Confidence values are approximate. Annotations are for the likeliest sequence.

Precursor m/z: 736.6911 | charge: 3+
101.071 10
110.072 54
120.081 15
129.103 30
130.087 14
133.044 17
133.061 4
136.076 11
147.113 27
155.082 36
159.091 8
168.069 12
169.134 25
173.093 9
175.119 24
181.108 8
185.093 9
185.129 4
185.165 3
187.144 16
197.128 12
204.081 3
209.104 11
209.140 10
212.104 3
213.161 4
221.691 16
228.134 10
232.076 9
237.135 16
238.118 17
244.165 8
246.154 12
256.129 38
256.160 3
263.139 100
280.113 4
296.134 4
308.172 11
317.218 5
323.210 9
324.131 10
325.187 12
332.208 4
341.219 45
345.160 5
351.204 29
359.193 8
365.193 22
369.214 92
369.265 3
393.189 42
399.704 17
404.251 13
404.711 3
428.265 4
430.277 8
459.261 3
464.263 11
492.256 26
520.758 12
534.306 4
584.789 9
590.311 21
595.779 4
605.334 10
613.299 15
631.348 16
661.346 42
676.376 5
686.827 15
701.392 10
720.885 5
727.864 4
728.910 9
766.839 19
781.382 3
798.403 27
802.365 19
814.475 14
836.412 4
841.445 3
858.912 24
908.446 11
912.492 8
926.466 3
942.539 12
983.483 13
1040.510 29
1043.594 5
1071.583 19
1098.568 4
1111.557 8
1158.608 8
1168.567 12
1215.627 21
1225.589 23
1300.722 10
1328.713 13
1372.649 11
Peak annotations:
101.07: imm. Q
110.07: imm. H
120.08: imm. F
133.04: imm. C(cam)
175.12: y1
181.11: AH-28 internal
185.09: b2
185.13: LA internal
185.17: VL-28 internal
204.08: AC[Carbamidomethyl]-28 internal
209.10: AH internal
209.14: HV-28 internal
213.16: VL internal
228.13: a3
232.08: AC[Carbamidomethyl] internal
237.14: HV internal
238.12: b3-18
246.15: y2
256.13: b3
296.13: SAH internal
308.17: AHV internal
345.16: LAC[Carbamidomethyl] internal
365.19: a4
393.19: b4
399.70: y7^2
430.28: y4
464.26: a5
492.26: b5
520.76: b10^2
584.79: b12^2
590.31: y5
605.33: b6
613.30: b13^2
661.35: y6
676.38: b7
686.83: y14^2
766.84: y15^2
781.38: y7-17
798.40: y7
802.37: y16^2
836.41: b8
858.91: y17^2
908.45: y18^2
926.47: y8
983.48: b9
1040.51: b10
1111.56: y11
1168.57: b12
1225.59: b13
1372.65: y14
Best hit: PSAHVLAC[Carbamidomethyl]FGGAGGQHAC[Carbamidomethyl]AIAR 0.99
Modifications: carbamidomethylation on C8 and carbamidomethylation on C18; Calculated mass: 2207.0477 Da; Precursor error: +1.7 ppm; Explained intensity: 50%; Bond coverage: 19 of 21; From protein: 5-oxoprolinase (OPLAH, O14841); Location: 480-501

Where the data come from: Biological source: Homo sapiens. Experimental condition: material: liver tissue; method: LC-MS/MS, Q Exactive HF. Fragmentation used: HCD.